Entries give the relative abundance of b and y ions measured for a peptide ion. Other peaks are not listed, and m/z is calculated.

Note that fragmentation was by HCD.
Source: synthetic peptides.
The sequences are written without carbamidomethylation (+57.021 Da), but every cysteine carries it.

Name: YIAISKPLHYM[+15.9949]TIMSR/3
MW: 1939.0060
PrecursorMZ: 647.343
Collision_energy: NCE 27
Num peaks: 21
175.1190 20 y1+
277.1547 320 b2+
348.1918 250 b3+
393.1915 10 y3+
459.2146 20 y7++
461.2758 20 b4+
506.2755 20 y4+
512.3029 10 b9++
527.7441 40 y8++
607.3232 40 y5+
632.8125 220 y10++
696.8600 100 y11++
740.3760 460 y12++
754.3586 40 y6+
796.9180 240 y13++
832.4366 999 y14++
888.9786 40 y15++
917.4219 50 y7+
1023.5986 10 b9+
1054.4808 20 y8+
1264.6177 80 y10+

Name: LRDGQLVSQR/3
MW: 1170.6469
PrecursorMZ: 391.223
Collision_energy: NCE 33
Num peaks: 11
175.1190 450 y1+
245.1426 20 y4++
270.1924 60 b2+
303.1775 80 y2+
385.2194 240 b3+
390.2096 999 y3+
442.2408 290 b4+
489.2780 699 y4+
570.2994 879 b5+
602.3621 220 y5+
683.3835 230 b6+

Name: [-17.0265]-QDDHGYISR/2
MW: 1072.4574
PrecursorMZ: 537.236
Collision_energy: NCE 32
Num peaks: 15
175.1190 190 y1+
227.0663 20 b2+
262.1510 240 y2+
366.6930 509 y6++
375.2350 270 y3+
424.2065 200 y7++
479.1521 350 b4+
481.7200 20 y8++
536.1736 260 b5+
538.2984 280 y4+
595.3198 999 y5+
699.2369 150 b6+
732.3787 30 y6+
812.3210 50 b7+
899.3530 20 b8+

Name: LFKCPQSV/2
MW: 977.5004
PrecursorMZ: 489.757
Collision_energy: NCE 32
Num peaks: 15
118.0863 280 y1+
205.1183 589 y2+
261.1598 240 b2+
333.1768 50 y3+
387.7020 50 b6++
389.2547 40 b3+
430.2296 999 y4+
433.2155 30 y7++
549.2853 460 b4+
590.2603 400 y5+
646.3381 50 b5+
718.3552 989 y6+
774.3967 130 b6+
861.4287 60 b7+
865.4236 759 y7+

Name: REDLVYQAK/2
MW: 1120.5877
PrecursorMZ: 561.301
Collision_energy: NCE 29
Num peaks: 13
147.1128 400 y1+
218.1499 529 y2+
346.2085 70 y3+
388.7005 120 b6++
401.1779 230 b3+
452.7298 70 b7++
509.2718 220 y4+
514.2620 100 b4+
613.3304 999 b5+
721.4243 150 y6+
776.3937 729 b6+
904.4523 859 b7+
975.4894 649 b8+

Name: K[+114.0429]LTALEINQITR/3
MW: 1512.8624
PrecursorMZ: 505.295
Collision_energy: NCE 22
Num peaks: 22
175.1190 80 y1+
276.1666 190 y2+
316.1797 180 y5++
356.2292 70 b2+
372.7218 190 y6++
385.7240 90 b6++
389.2507 310 y3+
442.2660 50 b7++
457.2769 50 b3+
499.2875 420 b8++
517.3093 310 y4+
528.3140 260 b4+
529.3036 80 y9++
563.3168 100 b9++
631.3522 799 y5+
641.3981 310 b5+
670.3826 30 b11++
744.4363 190 y6+
770.4407 999 b6+
873.4789 60 y7+
883.5247 220 b7+
997.5677 40 b8+

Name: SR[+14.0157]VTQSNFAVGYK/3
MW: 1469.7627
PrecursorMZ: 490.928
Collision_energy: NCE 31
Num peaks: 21
147.1128 350 y1+
229.6397 40 b4++
258.1561 140 b2+
293.6690 60 b5++
310.1761 240 y2+
337.1850 60 b6++
342.6894 70 y6++
357.2245 260 b3+
367.1976 969 y3+
458.2722 589 b4+
466.2660 999 y4+
467.7407 230 b8++
537.3031 999 y5+
586.3307 559 b5+
673.3628 270 b6+
684.3715 819 y6+
787.4057 609 b7+
798.4145 260 y7+
885.4465 250 y8+
934.4741 50 b8+
1005.5112 50 b9+

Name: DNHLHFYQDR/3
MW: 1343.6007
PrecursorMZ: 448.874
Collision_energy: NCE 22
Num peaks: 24
175.1190 268 y1+
230.0771 185 b2+
290.1459 93 y2+
291.1375 72 y4++
309.1432 669 b5++
364.6718 659 y5++
367.1360 257 b3+
382.6774 474 b6++
418.2045 803 y3+
433.2012 340 y6++
464.2090 185 b7++
480.2201 226 b4+
489.7432 639 y7++
528.2383 72 b8++
558.2727 999 y8++
581.2678 947 y4+
585.7518 226 b9++
615.2941 31 y9++
617.2791 566 b5+
728.3362 525 y5+
764.3475 72 b6+
865.3951 93 y6+
927.4108 10 b7+
978.4792 10 y7+

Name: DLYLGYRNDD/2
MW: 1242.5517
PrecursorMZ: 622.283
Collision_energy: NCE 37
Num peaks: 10
134.0448 10 y1+
229.1183 549 b2+
249.0717 10 y2+
363.1147 20 y3+
392.1816 130 b3+
519.2158 70 y4+
682.2791 120 y5+
739.3005 999 y6+
852.3846 529 y7+
1015.4479 230 y8+

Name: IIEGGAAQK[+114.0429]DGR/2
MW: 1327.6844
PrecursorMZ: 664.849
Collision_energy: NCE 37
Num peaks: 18
175.1190 30 y1+
227.1754 230 b2+
232.1404 300 y2+
347.1674 70 y3+
356.2180 10 b3+
394.7041 20 y6++
430.2227 20 y7++
458.7334 20 y8++
487.2441 30 y9++
551.7654 10 y10++
589.3052 190 y4+
717.3638 180 y5+
788.4009 270 y6+
859.4380 110 y7+
916.4595 170 y8+
973.4810 629 y9+
1102.5236 999 y10+
1215.6077 80 y11+

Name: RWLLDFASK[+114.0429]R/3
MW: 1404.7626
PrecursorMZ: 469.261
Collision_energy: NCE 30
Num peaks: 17
175.1190 80 y1+
252.6481 30 y3++
285.1815 10 b4++
288.1666 50 y4++
342.6950 10 b5++
343.1877 30 b2+
361.7008 50 y5++
417.2568 90 y2+
456.2718 450 b3+
504.2889 789 y3+
569.3558 170 b4+
575.3260 639 y4+
684.3828 999 b5+
722.3944 180 y5+
831.4512 260 b6+
837.4213 140 y6+
902.4883 30 b7+

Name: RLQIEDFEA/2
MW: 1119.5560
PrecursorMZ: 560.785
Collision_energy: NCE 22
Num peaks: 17
219.0975 150 y2+
270.1924 20 b2+
320.6925 20 b5++
366.1660 40 y3+
378.2060 120 b6++
398.2510 120 b3+
451.7402 150 b7++
481.1929 30 y4+
511.3351 210 b4+
516.2615 330 b8++
610.2355 20 y5+
640.3777 300 b5+
723.3196 20 y6+
755.4046 729 b6+
851.3781 10 y7+
902.4730 999 b7+
1031.5156 190 b8+

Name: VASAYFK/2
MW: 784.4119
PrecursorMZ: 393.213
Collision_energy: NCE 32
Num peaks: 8
147.1128 310 y1+
171.1128 430 b2+
258.1448 20 b3+
294.1812 999 y2+
457.2445 390 y3+
528.2817 160 y4+
615.3137 669 y5+
686.3508 629 y6+

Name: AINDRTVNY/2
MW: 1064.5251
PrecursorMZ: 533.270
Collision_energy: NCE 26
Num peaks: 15
182.0812 230 y1+
185.1284 240 b2+
296.1241 260 y2+
299.1714 30 b3+
441.2092 20 y7++
442.7329 70 b8++
497.7513 30 y8++
570.2994 30 b5+
652.3413 40 y5+
671.3471 60 b6+
767.3682 110 y6+
770.4155 490 b7+
881.4112 999 y7+
884.4584 310 b8+
994.4952 10 y8+